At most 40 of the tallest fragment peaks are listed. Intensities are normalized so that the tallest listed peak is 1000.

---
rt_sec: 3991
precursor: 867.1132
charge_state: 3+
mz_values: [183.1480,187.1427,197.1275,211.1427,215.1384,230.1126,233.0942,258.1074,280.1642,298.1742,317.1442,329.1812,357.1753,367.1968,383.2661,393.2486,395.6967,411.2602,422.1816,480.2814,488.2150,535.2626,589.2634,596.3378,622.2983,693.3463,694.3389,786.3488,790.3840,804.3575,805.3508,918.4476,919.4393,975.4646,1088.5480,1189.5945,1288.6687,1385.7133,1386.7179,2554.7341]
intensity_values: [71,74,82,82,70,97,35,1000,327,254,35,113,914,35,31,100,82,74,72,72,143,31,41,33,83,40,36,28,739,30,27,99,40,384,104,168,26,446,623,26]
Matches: {"(carb)-DVVMTQSPLSLPVTLGQPASISC(cam)R": "99%"}
Modified residues: carbamylation on the N-terminus and carbamidomethylation on C23
Calculated mass: 2598.3146 Da
Bond coverage: 15 of 23
Observed mass: 2598.318 Da
Residues whose order the peaks leave open: D1-V2, Q6-S7, P8-L11, P18-A19, S22-R24
Annotated peaks: int(PL-CO) 183.1480; int(TL-CO) 187.1427; int(PV) 197.1275; int(PL) 211.1427; int(TL) 215.1384; a2 230.1126; int(MT) 233.0942; b2 258.1074; int(SPL-H2O) 280.1642; int(SPL) 298.1742; int(TQS) 317.1442; a3 329.1812; b3 357.1753; y7^2 395.6967; int(PLSL) 411.2602; y3 422.1816; b4 488.2150; y4 535.2626; b5 589.2634; int(PVTLGQ) 596.3378; y5 622.2983; b7-H2O 786.3488; y7 790.3840; b7 804.3575; y8 918.4476; y9 975.4646; y10 1088.5480; y11 1189.5945; y12 1288.6687; y13 1385.7133; y13+i 1386.7179

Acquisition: Taxonomy: Homo sapiens. Sample details: material: lung tissue; clinical group: lung squamous cell carcinoma tumor; method: label-free LC-MS/MS, Q Exactive, basic reversed-phase fractionation; fraction: bRPLC fraction 12. Fragmented using HCD.